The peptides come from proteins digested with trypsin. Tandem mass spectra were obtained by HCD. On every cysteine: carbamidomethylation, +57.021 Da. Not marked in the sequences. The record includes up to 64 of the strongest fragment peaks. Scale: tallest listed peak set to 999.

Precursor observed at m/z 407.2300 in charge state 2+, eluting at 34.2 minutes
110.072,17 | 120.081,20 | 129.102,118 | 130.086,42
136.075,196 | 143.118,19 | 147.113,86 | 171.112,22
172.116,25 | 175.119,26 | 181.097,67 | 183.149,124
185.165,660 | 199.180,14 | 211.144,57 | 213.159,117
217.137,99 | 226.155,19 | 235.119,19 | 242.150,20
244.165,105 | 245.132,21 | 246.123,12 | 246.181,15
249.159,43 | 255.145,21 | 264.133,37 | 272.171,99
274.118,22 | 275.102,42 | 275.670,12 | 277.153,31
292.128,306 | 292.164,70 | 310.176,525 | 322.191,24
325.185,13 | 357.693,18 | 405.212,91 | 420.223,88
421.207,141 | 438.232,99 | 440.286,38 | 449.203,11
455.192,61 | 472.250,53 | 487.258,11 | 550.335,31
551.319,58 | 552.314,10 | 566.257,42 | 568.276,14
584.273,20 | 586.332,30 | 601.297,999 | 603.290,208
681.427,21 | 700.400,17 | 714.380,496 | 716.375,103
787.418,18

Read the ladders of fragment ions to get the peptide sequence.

The precursor has m/z 407.2300 and charge 2+, which gives a neutral mass of 812.445 Da.

y ions: C-terminus first, starting mass water plus a proton (19.018):
y1 147.113: +128.095 = K
y2 310.176: +163.063 = Y
y3 438.232: +128.056 = Q
y4 601.297: +163.065 = Y
y5 714.380: +113.083 = L/I
Gap between the last y ion and the whole peptide (MH+): 99.07 = V

The spectrum matches VLYQYK, whose calculated mass is 812.443 Da. The mass differences alone cannot distinguish L from I.

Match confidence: 0.99
Ions assigned: 129.102 -> y1-H2O; 130.086 -> y1-NH3; 136.075 -> imm Y; 147.113 -> y1; 185.165 -> a2; 213.159 -> b2; 249.159 -> int LY-CO; 264.133 -> int YQ-CO; 277.153 -> int LY; 292.128 -> int YQ; 292.164 -> y2-H2O; 310.176 -> y2; 357.693 -> y5++; 405.212 -> int LYQ; 420.223 -> y3-H2O; 421.207 -> y3-NH3; 438.232 -> y3; 455.192 -> int YQY; 487.258 -> b4-NH3; 568.276 -> int LYQY; 584.273 -> y4-NH3; 601.297 -> y4; 714.380 -> y5